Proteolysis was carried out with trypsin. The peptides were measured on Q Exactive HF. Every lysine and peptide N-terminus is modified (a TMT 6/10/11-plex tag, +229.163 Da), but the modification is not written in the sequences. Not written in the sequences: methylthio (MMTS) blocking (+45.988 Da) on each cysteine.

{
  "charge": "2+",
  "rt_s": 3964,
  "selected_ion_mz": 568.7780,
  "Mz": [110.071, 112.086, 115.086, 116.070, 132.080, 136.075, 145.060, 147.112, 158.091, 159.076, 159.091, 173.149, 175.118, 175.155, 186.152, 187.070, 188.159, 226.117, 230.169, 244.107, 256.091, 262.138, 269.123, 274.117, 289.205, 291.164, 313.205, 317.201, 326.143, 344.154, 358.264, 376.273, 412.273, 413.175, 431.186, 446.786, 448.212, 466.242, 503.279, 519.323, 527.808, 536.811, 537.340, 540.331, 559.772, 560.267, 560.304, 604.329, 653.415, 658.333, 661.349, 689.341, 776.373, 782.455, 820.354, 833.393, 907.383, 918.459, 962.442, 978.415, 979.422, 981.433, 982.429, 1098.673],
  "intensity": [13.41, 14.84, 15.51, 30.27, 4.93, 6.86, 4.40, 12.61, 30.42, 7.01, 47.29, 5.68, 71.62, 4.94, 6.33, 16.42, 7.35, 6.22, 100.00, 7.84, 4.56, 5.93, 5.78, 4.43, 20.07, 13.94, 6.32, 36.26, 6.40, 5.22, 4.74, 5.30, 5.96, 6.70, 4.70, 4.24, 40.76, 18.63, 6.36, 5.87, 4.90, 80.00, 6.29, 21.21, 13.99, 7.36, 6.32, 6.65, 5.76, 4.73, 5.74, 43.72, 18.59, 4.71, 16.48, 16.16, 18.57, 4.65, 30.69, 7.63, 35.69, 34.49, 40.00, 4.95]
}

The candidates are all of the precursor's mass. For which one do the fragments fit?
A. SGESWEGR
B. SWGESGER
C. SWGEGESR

SWGESGER, listed as B. Matched b and y ions stand at 5 for A, 10 for B and 8 for C.

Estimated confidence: 0.99
Annotation: {"230.169": "tag ion", "175.118": "y1", "159.091": "immonium W", "689.341": "b4", "448.212": "y4", "317.201": "b1", "962.442": "b7", "158.091": "y1-NH3", "289.205": "a1", "776.373": "b5", "820.354": "y7", "833.393": "b6", "112.086": "immonium R-NH3", "559.772": "prec-H2O++", "560.267": "prec-NH3++", "503.279": "b2", "560.304": "b3", "661.349": "a4", "344.154": "y3-NH3", "431.186": "y4-NH3"}